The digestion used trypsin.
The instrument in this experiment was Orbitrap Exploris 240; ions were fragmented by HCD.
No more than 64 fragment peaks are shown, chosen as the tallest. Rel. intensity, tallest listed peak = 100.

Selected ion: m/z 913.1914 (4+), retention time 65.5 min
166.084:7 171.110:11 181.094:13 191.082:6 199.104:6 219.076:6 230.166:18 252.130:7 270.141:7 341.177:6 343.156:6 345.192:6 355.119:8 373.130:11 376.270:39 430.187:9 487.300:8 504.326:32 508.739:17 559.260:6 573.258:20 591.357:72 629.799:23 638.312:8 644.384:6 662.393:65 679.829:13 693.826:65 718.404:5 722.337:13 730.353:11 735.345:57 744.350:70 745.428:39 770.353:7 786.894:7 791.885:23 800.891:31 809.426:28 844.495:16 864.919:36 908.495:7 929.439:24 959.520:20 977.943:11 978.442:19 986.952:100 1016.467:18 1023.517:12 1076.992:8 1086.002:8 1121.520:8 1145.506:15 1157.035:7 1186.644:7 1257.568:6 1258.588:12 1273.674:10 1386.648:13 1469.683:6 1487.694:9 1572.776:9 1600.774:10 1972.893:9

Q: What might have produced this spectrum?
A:
- (tmt)-DRPSESDELQTIQEDPTAASGGLDVM(ox)ASQK(tmt) (prob. 99%)

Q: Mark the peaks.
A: 986.952: b15²⁺; 591.357: y3; 744.350: b11²⁺; 662.393: y4; 693.826: b10²⁺; 735.345: b11-H2O²⁺; 745.428: y5-CH4SO; 376.270: y1; 864.919: b13²⁺; 504.326: y2; 800.891: b12²⁺; 809.426: y5; 929.439: b14²⁺; 791.885: b12-H2O²⁺; 629.799: b9²⁺; 573.258: b8²⁺; 959.520: y7-CH4SO; 978.442: b15-NH3²⁺; 230.166: intact tag; 1016.467: b7; 508.739: b7²⁺; 844.495: y6-CH4SO; 1145.506: b8; 1386.648: b10; 181.094: PT-H2O internal; 1023.517: y7; 1258.588: b9; 373.130: QED internal; 977.943: b15-H2O²⁺; 171.110: GL internal; 1273.674: y11-CH4SO; 1600.774: b12; 1572.776: a12; 1487.694: b11; 1972.893: b15; 355.119: QED-H2O internal; 1121.520: b18²⁺; 487.300: y2-NH3; 1086.002: b17²⁺; 1076.992: b17-H2O²⁺; 252.130: PTA-H2O internal; 1157.035: b19²⁺; 908.495: y6; 1186.644: y10-CH4SO; 270.141: PTA internal; 345.192: b1; 191.082: M(ox)A-CO internal; 1257.568: b22²⁺; 219.076: M(ox)A internal; 343.156: GGLD internal; 199.104: PT internal; 1469.683: b11-H2O; 341.177: PTAA internal; 644.384: y4-H2O

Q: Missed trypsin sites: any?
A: Missed cleavages: none.